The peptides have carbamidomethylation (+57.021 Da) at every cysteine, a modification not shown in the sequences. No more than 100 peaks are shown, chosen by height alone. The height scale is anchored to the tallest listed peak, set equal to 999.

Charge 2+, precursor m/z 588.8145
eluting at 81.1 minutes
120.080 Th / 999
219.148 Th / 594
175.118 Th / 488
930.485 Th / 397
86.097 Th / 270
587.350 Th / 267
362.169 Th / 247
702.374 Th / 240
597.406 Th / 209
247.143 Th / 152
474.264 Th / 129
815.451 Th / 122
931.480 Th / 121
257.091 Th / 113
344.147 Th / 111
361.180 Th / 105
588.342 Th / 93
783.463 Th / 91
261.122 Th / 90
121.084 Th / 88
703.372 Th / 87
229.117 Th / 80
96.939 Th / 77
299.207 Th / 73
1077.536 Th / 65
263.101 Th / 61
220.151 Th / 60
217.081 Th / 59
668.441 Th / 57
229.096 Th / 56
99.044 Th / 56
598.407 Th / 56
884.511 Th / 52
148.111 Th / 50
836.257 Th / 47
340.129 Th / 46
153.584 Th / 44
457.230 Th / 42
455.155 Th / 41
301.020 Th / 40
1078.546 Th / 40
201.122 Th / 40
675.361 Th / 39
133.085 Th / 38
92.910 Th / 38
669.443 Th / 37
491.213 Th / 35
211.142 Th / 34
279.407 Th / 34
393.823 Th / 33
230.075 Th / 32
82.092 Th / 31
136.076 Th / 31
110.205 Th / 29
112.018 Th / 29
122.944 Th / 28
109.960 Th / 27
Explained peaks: imm. L/I = 86.097 | imm. F = 120.080 | imm. F+i = 121.084 | y1 = 175.118 | int DI-CO = 201.122 | a2 = 219.148 | a2+i = 220.151 | int DI = 229.117 | b2 = 247.143 | int FD = 263.101 | y3 = 361.180 | b3 = 362.169 | y8-NH3^2 = 457.230 | y4 = 474.264 | int FDID = 491.213 | y6 = 702.374 | y6+i = 703.372 | y7 = 815.451 | y8 = 930.485 | y8+i = 931.480
Peptide call: VFDIDLLADR - very strong
Formula: C53H85N13O17 | Theoretical neutral mass: 1175.6186 Da | Mass error: -3.6 ppm | Matched intensity: 66% | Cleavages seen: 6 of 9 | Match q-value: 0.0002 | Order not shown by the fragments: V1-F2, D5-L6, A8-D9

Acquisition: Organism of origin: Nitrospira moscoviensis. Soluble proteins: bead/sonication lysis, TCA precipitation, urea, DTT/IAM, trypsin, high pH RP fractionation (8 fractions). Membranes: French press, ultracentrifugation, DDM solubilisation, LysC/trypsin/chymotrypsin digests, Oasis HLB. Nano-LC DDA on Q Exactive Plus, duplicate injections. Conditions of this sample: run type: fraction series; strain: M-1; genome: NZ_CP011801.1; material: cells; medium: NOB mineral salts medium with nitrite; setting: membrane bioreactor, steady state; extract: soluble protein fraction, high pH reversed-phase fractionated; fraction: high pH fraction 5. Proteolysis was carried out with trypsin.